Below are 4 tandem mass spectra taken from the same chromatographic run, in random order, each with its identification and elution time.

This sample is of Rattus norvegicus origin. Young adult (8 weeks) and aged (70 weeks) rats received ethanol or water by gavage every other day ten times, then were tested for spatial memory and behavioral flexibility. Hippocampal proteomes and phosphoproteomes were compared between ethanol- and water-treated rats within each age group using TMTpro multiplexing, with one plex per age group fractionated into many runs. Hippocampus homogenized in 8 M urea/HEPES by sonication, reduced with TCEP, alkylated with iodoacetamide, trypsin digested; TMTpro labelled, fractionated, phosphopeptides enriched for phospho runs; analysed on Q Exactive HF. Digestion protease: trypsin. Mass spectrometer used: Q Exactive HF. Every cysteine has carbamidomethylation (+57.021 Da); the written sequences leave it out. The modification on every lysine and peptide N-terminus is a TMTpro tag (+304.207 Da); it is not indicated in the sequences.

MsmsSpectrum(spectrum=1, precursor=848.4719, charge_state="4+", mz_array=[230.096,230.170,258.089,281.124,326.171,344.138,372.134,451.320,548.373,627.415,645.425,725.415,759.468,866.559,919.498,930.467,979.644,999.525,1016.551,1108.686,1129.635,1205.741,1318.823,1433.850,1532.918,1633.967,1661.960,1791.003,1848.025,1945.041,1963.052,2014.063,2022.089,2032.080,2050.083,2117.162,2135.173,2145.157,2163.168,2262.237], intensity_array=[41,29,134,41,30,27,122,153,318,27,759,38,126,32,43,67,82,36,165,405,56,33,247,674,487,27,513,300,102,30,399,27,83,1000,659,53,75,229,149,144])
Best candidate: EKIEPIDVEEGDSIVLPCNPPK [near certain]
Labelled peaks: 451.320: y1 +K, 548.373: y2 +P, 645.425: y3 +P, 759.468: y4 +N, 919.498: y5 +C, 1016.551: y6 +P, 1129.635: y7 +L, 866.559: b2 +EK, 979.644: b3 +I, 1108.686: b4 +E, 1205.741: b5 +P, 1318.823: b6 +I, 1433.850: b7 +D, 1532.918: b8 +V, 1661.960: b9 +E, 1791.003: b10 +E, 1848.025: b11 +G, 1963.052: b12 +D, 2050.083: b13 +S, 2163.168: b14 +I, 2262.237: b15 +V, 627.415: y3-H2O, 999.525: y6-NH3, 1945.041: b12-H2O, 2032.080: b13-H2O, 2145.157: b14-H2O, 1633.967: a9, 2022.089: a13, 2135.173: a14, 230.096: internal PC-CO, 258.089: internal PC, 326.171: internal PID, 372.134: internal PCN
Eluted at 78.2 min

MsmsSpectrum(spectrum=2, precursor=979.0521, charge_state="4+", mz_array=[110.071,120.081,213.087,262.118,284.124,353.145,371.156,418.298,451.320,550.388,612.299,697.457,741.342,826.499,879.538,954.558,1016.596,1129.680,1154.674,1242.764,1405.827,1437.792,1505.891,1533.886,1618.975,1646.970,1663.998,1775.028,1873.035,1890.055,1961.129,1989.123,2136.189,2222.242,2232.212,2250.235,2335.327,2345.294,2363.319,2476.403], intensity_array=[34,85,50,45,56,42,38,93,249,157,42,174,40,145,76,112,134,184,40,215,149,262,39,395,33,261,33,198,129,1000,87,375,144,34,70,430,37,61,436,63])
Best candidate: LPINHHIIYQLQDVFNLLPDASLQEFVK [near certain]
Labelled peaks: 451.320: y1 +K, 550.388: y2 +V, 697.457: y3 +F, 826.499: y4 +E, 954.558: y5 +Q, 1154.674: y7 +SL, 1437.792: y10 +PDA, 418.298: b1 +L, 879.538: b5, 1016.596: b6 +H, 1129.680: b7 +I, 1242.764: b8 +I, 1405.827: b9 +Y, 1533.886: b10 +Q, 1646.970: b11 +L, 1775.028: b12 +Q, 1890.055: b13 +D, 1989.123: b14 +V, 2136.189: b15 +F, 2250.235: b16 +N, 2363.319: b17 +L, 2476.403: b18 +L, 1873.035: b13-NH3, 2232.212: b16-H2O, 2345.294: b17-H2O, 1505.891: a10, 1618.975: a11, 1961.129: a14, 2222.242: a16, 2335.327: a17, 213.087: internal PD, 262.118: internal FN, 284.124: internal PDA, 371.156: internal PDAS, 612.299: internal PDASLQ, 110.071: immonium H, 120.081: immonium F
Eluted at 102.1 min

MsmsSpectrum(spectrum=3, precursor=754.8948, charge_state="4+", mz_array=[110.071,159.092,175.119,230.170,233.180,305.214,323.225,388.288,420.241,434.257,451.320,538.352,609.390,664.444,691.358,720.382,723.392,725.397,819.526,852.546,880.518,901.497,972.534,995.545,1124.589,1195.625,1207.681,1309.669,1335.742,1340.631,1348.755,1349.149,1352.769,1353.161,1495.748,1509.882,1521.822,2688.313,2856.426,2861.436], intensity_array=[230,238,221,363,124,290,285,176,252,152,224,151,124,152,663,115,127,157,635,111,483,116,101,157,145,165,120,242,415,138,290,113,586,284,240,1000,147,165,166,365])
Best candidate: DKPEEQWWNAEDSEGKR [near certain]
Labelled peaks: 175.119: y1 +R, 664.444: y3 +GK, 880.518: y5 +SE, 995.545: y6 +D, 1124.589: y7 +E, 1195.625: y8 +A, 1309.669: y9 +N, 1495.748: y10 +W, 420.241: b1 +D, 852.546: b2 +K, 1207.681: b5 +PEE, 1335.742: b6 +Q, 1521.822: b7 +W, 159.092: immonium W, 305.214: intact tag
Apparently also in the isolation window: EAADPLASK [z=2] - 451.320: y1, 538.352: y2, 609.390: y3, 691.358: b4, 819.526: y5, 901.497: b6, 972.534: b7
Eluted at 50.0 min

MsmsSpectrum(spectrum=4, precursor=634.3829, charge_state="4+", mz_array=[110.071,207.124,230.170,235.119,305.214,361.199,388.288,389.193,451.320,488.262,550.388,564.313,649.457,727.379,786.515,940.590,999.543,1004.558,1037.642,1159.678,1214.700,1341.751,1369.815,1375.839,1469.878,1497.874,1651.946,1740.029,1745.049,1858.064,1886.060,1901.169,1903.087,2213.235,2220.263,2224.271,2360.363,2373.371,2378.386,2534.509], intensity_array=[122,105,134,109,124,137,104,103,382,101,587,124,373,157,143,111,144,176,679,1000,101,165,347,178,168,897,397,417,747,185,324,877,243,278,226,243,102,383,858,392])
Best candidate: CVYKPLQPGPHVVK [near certain]
Labelled peaks: 451.320: y1 +K, 550.388: y2 +V, 649.457: y3 +V, 786.515: y4 +H, 940.590: y6 +GP, 1037.642: y7 +P, 1375.839: y10 +PLQ, 564.313: b2 +CV, 727.379: b3 +Y, 1159.678: b4 +K, 1369.815: b6 +PL, 1497.874: b7 +Q, 1651.946: b9 +PG, 1886.060: b11 +PH, 1469.878: a7, 1858.064: a11, 2534.509: prec, 207.124: internal PH-CO, 235.119: internal PH, 389.193: internal PGPH, 488.262: internal PGPHV, 110.071: immonium H, 305.214: intact tag
Eluted at 48.9 min